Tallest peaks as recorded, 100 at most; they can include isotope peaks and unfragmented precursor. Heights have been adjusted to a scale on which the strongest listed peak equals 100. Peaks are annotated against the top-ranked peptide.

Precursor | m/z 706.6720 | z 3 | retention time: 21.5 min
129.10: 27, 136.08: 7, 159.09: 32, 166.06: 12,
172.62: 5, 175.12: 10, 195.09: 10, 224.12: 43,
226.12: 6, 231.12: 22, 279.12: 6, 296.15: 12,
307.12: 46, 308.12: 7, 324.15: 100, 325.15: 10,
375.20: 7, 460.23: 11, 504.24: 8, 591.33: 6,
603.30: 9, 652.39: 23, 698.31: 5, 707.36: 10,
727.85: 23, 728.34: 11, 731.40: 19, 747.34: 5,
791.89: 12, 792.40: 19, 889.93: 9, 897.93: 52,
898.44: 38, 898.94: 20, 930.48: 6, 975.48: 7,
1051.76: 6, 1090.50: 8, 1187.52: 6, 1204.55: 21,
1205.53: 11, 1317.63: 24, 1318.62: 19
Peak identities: 175.12 -> y1 | 375.20 -> y3 | 504.24 -> y4 | 603.30 -> y5 | 731.40 -> y6 | 975.48 -> y8 | 1090.50 -> y9 | 1204.55 -> y10 | 1317.63 -> y11 | 727.85 -> y12^2+ | 791.89 -> y13^2+ | 897.93 -> y15^2+ | 324.15 -> b2 | 1187.52 -> y10-NH3 | 296.15 -> a2 | 591.33 -> internal PDKHL | 159.09 -> immonium W | 325.15 -> b2 iso1 | 792.40 -> y13^2+ iso1 | 898.44 -> y15^2+ iso1 | 898.94 -> y15^2+ iso2 | 1318.62 -> y11 iso1
Interpretation: WHPDKHLNDEDKVEAER
ID confidence: 0.99
PTMs: none
Molecular formula: C91H136N28O31
Calculated mass: 2116.9926 Da
Error: +0.7 ppm
Matched intensity: 62%
Backbone bonds with an ion: 12 of 16
Residues the ladder does not order: W1-H2, P3-D4, E10-D11, A15-E16

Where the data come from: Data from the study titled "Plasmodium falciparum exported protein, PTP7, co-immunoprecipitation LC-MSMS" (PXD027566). Sample from Plasmodium falciparum 3D7. Recorded for this sample: material: infected red blood cells, mid-trophozoite stage; genotype: PTP7-GFP endogenous tag; treatment: GFP-Trap pull-down of PTP7-GFP; time: mid-trophozoite stage; medium: RPMI 1640 with human serum and AlbuMAX II, human red blood cells; extract: co-immunoprecipitation eluate (GFP-Trap). Enzyme used for proteolysis: trypsin. The instrument was Q Exactive HF.